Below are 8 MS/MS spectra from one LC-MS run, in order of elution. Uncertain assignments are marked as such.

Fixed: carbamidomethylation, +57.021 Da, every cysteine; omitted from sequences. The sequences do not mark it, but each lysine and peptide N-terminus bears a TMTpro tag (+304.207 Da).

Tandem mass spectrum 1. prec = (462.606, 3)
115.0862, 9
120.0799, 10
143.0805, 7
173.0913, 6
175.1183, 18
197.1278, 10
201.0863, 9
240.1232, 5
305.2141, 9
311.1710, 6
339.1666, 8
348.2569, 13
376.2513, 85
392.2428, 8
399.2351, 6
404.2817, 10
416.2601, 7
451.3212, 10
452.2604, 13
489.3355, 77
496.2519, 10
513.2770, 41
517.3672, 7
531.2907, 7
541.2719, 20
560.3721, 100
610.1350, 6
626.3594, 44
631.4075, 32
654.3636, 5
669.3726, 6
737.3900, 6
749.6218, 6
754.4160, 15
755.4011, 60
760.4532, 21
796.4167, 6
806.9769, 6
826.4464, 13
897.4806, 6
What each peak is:
mz,ion
175.1183,y1 +R
416.2601,y3 +QL
513.2770,y4 +N(-17.03)
626.3594,y5 +L
755.4011,y6 +E
826.4464,y7 +A
897.4806,y8 +A
376.2513,b1 +A
489.3355,b2 +L
560.3721,b3 +A
631.4075,b4 +A
760.4532,b5 +E
399.2351,y3-NH3
496.2519,y4-NH3
737.3900,y6-H2O
348.2569,a1
115.0862,AA-CO internal
143.0805,AA internal
173.0913,AE-CO internal
201.0863,AE internal
339.1666,LN(-17.03)Q internal
305.2141,tag ion
Sequence: ALAAELN(-17.03)QLR [medium]
Neutral mass: 1384.796 Da

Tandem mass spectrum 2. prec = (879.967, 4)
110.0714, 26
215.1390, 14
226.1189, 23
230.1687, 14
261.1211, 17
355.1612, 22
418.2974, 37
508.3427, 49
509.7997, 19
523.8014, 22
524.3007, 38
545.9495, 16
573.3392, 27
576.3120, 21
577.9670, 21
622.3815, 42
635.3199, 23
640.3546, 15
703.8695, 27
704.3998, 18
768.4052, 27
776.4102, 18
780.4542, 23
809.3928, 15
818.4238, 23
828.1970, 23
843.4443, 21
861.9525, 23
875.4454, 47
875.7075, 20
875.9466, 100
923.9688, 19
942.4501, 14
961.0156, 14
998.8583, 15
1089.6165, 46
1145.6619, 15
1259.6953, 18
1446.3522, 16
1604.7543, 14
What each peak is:
mz,ion
508.3427,y2 +GK
622.3815,y3 +N
1089.6165,y7
418.2974,b1 +I
523.8014,b6^2+
1145.6619,b7 +V
573.3392,b7^2+
1259.6953,b8 +N
703.8695,b9^2+ +M(+15.99)
818.4238,b12^2+ +AGT
875.4454,b13^2+ +N
923.9688,b14^2+ +P
355.1612,PQE internal
110.0714,immonium H
524.3007,b6^2+ isotope
875.9466,b13^2+ isotope
Sequence: IVQTYHVNM(+15.99)AGTNPYTTITPQEINGK via the M+2 peak [fairly high]
Chemical formula: C143[13C]14H250N36[15N]4O48S
Intensity explained: 56%
Neutral mass: 3515.839 Da (M+2 peak)

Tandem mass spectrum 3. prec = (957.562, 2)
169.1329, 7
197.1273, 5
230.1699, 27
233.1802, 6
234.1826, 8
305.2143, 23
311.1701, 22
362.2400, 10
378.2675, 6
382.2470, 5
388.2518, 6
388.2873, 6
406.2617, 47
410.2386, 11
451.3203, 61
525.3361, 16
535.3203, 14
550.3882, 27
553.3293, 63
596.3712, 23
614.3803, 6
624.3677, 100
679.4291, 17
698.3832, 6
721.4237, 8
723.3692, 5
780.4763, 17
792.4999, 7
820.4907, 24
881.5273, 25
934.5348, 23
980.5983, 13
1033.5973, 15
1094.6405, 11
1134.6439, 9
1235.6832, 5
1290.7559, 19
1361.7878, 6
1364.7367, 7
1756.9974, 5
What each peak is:
mz,ion
451.3203,y1 +K
550.3882,y2 +V
679.4291,y3 +E
780.4763,y4 +T
881.5273,y5 +T
980.5983,y6 +V
1094.6405,y7 +N
1290.7559,y9 +PV
1361.7878,y10 +A
406.2617,b1 +T
553.3293,b2 +F
624.3677,b3 +A
721.4237,b4 +P
820.4907,b5 +V
934.5348,b6 +N
1033.5973,b7 +V
1134.6439,b8 +T
1235.6832,b9 +T
1364.7367,b10 +E
535.3203,b2-H2O
378.2675,a1
525.3361,a2
596.3712,a3
169.1329,PV-CO internal
197.1273,PV internal
311.1701,PVN internal
410.2386,PVNV internal
305.2143,tag ion
Sequence: TFAPVNVTTEVK [high]
Chemical formula: C75[13C]14H146N16[15N]4O25
Intensity explained: 86%
Neutral mass: 1913.109 Da

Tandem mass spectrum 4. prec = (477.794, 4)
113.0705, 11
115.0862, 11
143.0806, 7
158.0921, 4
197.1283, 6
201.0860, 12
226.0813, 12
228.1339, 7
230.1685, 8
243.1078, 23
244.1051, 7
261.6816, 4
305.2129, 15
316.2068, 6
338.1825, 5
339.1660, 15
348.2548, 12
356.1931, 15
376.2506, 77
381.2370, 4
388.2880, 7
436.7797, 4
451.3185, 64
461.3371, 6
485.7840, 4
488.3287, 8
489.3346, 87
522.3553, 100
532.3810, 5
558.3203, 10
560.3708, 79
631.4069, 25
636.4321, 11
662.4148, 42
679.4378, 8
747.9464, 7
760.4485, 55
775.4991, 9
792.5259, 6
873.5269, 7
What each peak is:
mz,ion
451.3185,y1 +K
522.3553,y2 +A
261.6816,y2^2+
376.2506,b1 +A
489.3346,b2 +L
560.3708,b3 +A
631.4069,b4 +A
760.4485,b5 +E
873.5269,b6 +L
348.2548,a1
461.3371,a2
532.3810,a3
115.0862,AA-CO internal
143.0806,AA internal
201.0860,AE internal
305.2129,tag ion
Sequence: ALAAELN(+0.98)QLRAK via the M+1 peak [medium] / ALAAELNQ(+0.98)LRAK via the M+1 peak [very low]
Neutral mass: 1907.147 Da (M+1 peak)

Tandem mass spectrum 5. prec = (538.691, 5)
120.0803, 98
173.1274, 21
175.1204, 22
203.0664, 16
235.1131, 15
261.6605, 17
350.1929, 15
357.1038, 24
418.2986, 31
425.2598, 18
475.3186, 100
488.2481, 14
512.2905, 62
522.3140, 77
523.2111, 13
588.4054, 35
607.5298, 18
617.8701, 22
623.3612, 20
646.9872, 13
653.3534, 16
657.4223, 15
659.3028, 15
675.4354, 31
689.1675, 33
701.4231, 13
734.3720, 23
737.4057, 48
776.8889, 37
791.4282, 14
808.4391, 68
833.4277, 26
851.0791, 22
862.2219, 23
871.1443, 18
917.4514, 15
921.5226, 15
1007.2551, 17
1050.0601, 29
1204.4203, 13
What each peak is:
mz,ion
175.1204,y1 +R
425.2598,y3 +HL
522.3140,y4 +P
261.6605,y4^2+
623.3612,y5 +T
737.4057,y6 +N
808.4391,y7 +A
921.5226,y8 +L
776.8889,y15^2+
833.4277,y16^2+ +I
418.2986,b1 +L
475.3186,b2 +G
588.4054,b3 +L
675.4354,b4 +S
657.4223,b4-H2O
120.0803,immonium F
Sequence: LGLSFNSISAVDN(+0.98)GSLANTPHLR via the M+1 peak [fairly high]
Chemical formula: C111[13C]7H191N31[15N]2O38
Intensity explained: 58%
Neutral mass: 2688.419 Da (M+1 peak)

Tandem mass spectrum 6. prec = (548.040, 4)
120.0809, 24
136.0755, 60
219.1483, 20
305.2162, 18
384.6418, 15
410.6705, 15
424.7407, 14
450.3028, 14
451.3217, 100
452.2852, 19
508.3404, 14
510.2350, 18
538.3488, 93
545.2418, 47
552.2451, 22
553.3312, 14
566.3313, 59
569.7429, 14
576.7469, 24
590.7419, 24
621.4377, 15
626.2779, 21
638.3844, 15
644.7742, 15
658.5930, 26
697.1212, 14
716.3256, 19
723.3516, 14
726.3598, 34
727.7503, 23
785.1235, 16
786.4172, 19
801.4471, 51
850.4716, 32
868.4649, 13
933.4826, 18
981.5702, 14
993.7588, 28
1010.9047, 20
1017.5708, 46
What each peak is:
mz,ion
451.3217,y1 +K
452.2852,b1 +F
566.3313,b2 +N
786.4172,b4 +YG
933.4826,b5 +F
120.0809,immonium F
136.0755,immonium Y
305.2162,tag ion
Sequence: FNYGFEYLGVQ(+0.98)DK [very low]
Neutral mass: 2188.131 Da

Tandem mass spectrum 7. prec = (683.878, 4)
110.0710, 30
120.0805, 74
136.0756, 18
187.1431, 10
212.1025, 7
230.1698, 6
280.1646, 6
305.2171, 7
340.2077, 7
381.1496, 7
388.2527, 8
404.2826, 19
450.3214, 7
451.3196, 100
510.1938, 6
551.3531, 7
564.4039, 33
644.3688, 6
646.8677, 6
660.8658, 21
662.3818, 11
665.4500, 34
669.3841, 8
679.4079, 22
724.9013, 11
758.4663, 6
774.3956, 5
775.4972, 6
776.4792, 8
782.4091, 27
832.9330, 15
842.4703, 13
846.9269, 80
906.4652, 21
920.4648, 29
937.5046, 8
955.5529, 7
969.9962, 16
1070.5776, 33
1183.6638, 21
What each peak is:
mz,ion
451.3196,y1 +K
564.4039,y2 +L
665.4500,y3 +T
404.2826,b1 +V
551.3531,b2 +F
679.4079,b3 +Q
842.4703,b4 +Y
955.5529,b5 +I
1070.5776,b6 +D
1183.6638,b7 +L
660.8658,b8^2+ +H
724.9013,b9^2+ +Q
782.4091,b10^2+ +D
846.9269,b11^2+ +E
920.4648,b12^2+ +F
969.9962,b13^2+ +V
775.4972,y4-H2O
776.4792,y4-NH3
388.2527,y4-H2O^2+
662.3818,b3-NH3
381.1496,HQD internal
510.1938,HQDE internal
110.0710,immonium H
120.0805,immonium F
136.0756,immonium Y
Sequence: VFQYIDLHQDEFVQTLK via the M+1 peak [high]
Chemical formula: C115[13C]14H197N25[15N]4O35
Intensity explained: 84%
Neutral mass: 2731.483 Da (M+1 peak)

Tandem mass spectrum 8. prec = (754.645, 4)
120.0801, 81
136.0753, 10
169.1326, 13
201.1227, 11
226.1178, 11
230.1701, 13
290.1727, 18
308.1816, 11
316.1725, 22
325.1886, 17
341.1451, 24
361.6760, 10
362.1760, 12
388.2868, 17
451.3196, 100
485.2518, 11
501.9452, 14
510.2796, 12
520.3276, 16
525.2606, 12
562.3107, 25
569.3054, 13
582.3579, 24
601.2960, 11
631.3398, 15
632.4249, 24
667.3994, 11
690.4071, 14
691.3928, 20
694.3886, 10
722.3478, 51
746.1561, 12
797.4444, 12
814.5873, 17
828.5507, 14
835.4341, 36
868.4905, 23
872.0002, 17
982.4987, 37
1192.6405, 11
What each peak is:
mz,ion
451.3196,y1 +K
582.3579,y2 +M
797.4444,y4 +SQ
868.4905,y5 +A
562.3107,b2 +EQ
722.3478,b3 +C
835.4341,b4 +L
982.4987,b5 +F
1192.6405,b7 +PL
226.1178,PQ internal
341.1451,PQD internal
601.2960,PQDLF internal
120.0801,immonium F
Sequence: EQCLFPLPEPQDLFQASQMK via the M+1 peak [fairly high]
Chemical formula: C123[13C]14H214N28[15N]4O39S2
Intensity explained: 54%
Neutral mass: 3014.551 Da (M+1 peak)

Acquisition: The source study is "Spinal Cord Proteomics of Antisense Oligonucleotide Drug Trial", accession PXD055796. The biological material was derived from Homo sapiens. The peptides result from digestion with trypsin. The mass spectrometer used was Orbitrap Astral, with HCD as the fragmentation method.